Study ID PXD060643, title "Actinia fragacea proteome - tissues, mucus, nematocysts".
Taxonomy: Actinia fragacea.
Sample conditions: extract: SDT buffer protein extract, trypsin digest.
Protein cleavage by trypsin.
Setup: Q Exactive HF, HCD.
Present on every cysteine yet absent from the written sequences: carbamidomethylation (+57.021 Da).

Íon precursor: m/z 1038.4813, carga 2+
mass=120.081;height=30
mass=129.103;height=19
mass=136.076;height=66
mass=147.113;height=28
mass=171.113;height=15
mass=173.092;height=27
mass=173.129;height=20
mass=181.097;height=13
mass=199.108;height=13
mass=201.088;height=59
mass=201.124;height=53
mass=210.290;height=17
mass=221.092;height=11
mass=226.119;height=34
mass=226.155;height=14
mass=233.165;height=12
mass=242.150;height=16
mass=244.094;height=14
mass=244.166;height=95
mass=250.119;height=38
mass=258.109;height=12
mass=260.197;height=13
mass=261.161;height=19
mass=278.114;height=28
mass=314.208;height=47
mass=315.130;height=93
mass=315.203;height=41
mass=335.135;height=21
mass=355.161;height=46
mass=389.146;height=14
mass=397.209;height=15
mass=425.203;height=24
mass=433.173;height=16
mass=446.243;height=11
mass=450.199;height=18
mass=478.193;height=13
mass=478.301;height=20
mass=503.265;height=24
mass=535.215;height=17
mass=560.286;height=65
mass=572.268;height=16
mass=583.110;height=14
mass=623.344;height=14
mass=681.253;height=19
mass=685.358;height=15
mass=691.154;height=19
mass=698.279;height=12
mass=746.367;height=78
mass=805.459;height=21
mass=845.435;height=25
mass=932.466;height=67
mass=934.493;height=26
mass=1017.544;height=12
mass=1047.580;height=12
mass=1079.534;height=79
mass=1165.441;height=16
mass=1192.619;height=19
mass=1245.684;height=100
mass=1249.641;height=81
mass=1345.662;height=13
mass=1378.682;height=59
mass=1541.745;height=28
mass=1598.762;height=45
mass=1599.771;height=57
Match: AENYGYEGLFSVWGGMAPK
Confidence: 0.99
Molecular formula: C96H134N22O28S | Calculated monoisotopic mass: 2074.9459 Da | Error: +1.1 ppm | Explained intensity: 67% | Bonds covered: 17 of 18 | Neutral mass: 2074.948 Da
Marked peaks:
mass=120.081;height=30 <Imm-F>
mass=129.103;height=19 <y1-H2O>
mass=136.076;height=66 <Imm-Y>
mass=147.113;height=28 <y1>
mass=171.113;height=15 <internal-GL>
mass=173.092;height=27 <a2>
mass=173.129;height=20 <?>
mass=181.097;height=13 <?>
mass=199.108;height=13 <?>
mass=201.088;height=59 <b2>
mass=201.124;height=53 <?>
mass=210.290;height=17 <?>
mass=221.092;height=11 <internal-YG>
mass=226.119;height=34 <?>
mass=226.155;height=14 <y2-H2O>
mass=233.165;height=12 <internal-LF-CO>
mass=242.150;height=16 <?>
mass=244.094;height=14 <internal-EN>
mass=244.166;height=95 <y2>
mass=250.119;height=38 <internal-NY-CO>
mass=258.109;height=12 <?>
mass=260.197;height=13 <?>
mass=261.161;height=19 <internal-LF>
mass=278.114;height=28 <internal-NY>
mass=314.208;height=47 <?>
mass=315.130;height=93 <b3>
mass=315.203;height=41 <y3>
mass=335.135;height=21 <internal-NYG>
mass=355.161;height=46 <?>
mass=389.146;height=14 <?>
mass=397.209;height=15 <?>
mass=425.203;height=24 <?>
mass=433.173;height=16 <?>
mass=446.243;height=11 <y4>
mass=450.199;height=18 <a4>
mass=478.193;height=13 <b4>
mass=478.301;height=20 <?>
mass=503.265;height=24 <y5>
mass=535.215;height=17 <b5>
mass=560.286;height=65 <y6>
mass=572.268;height=16 <?>
mass=583.110;height=14 <?>
mass=623.344;height=14 <?>
mass=681.253;height=19 <b6-NH3>
mass=685.358;height=15 <?>
mass=691.154;height=19 <?>
mass=698.279;height=12 <b6>
mass=746.367;height=78 <y7>
mass=805.459;height=21 <?>
mass=845.435;height=25 <y8>
mass=932.466;height=67 <y9>
mass=934.493;height=26 <?>
mass=1017.544;height=12 <?>
mass=1047.580;height=12 <?>
mass=1079.534;height=79 <y10>
mass=1165.441;height=16 <?>
mass=1192.619;height=19 <y11>
mass=1245.684;height=100 <?>
mass=1249.641;height=81 <y12>
mass=1345.662;height=13 <?>
mass=1378.682;height=59 <y13>
mass=1541.745;height=28 <y14>
mass=1598.762;height=45 <y15>
mass=1599.771;height=57 <y15 iso1>